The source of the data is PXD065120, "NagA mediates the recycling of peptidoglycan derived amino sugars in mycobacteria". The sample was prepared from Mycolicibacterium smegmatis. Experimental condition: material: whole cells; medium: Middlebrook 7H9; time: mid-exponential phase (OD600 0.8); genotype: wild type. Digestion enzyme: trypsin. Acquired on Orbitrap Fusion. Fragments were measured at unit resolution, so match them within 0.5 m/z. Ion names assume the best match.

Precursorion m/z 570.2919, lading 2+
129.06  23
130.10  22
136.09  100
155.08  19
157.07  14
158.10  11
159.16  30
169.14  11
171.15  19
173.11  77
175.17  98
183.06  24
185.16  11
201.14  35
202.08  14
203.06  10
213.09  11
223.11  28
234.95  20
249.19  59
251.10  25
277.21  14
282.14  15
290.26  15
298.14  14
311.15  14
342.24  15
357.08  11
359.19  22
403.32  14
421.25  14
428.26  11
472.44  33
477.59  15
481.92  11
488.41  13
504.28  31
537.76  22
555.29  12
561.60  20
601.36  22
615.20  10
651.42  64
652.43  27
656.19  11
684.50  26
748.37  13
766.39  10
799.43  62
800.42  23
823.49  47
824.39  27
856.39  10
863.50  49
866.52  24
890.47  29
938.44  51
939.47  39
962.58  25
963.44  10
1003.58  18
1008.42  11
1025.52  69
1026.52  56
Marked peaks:
175.17 → y1
359.19 → y3
472.44 → y4
601.36 → y5
748.37 → y6
863.50 → y7
1026.52 → y8
277.21 → b2
157.07 → y1-H2O
342.24 → y3-NH3
249.19 → a2
561.60 → precursor-H2O^2
136.09 → Y immonium
Proposed peptide: IYDM[Oxidation]ELALR (very strong, 99%)
Mods: oxidation on M4; Formula: C50H82N12O16S; Monoisotopic mass: 1138.5692 Da; Precursor error: +0.0 ppm; Explained intensity: 30%; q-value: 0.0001; Protein match: Carbamoyl phosphate synthase large chain (carB, A0QWS5); Protein positions: 438-446; Protein's organism: Mycolicibacterium smegmatis; Neutral mass: 1138.569 Da